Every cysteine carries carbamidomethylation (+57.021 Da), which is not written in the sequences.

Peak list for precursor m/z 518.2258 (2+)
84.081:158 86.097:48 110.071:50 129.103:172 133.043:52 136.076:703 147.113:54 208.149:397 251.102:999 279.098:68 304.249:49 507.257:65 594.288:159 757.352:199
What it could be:
1. DYYSSCLK, probability 0.99
Modified residues: only the fixed ones
Mass error: -0.8 ppm
Matched intensity: 84%
Cleavages seen: 4 of 7
Protein: Neprilysin (A0A646QFK0)
Location: 126-133
Neutral mass: 1034.437 Da
Order taken from the database: D1-Y2, S5-L7
Interpreted peaks: a2 251.102; immonium Y 136.076; y6 757.352; y1-H2O 129.103; y5 594.288; immonium K-NH3 84.081; b2 279.098; y4 507.257; y1 147.113; immonium C(cam) 133.043; immonium L/I 86.097

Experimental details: Experimental condition: organism: Hemiscolopendra marginata; material: whole venom; extract: tryptic digest with spiked E. coli protein standards. Digestion enzyme: trypsin. The instrument was Q Exactive HF.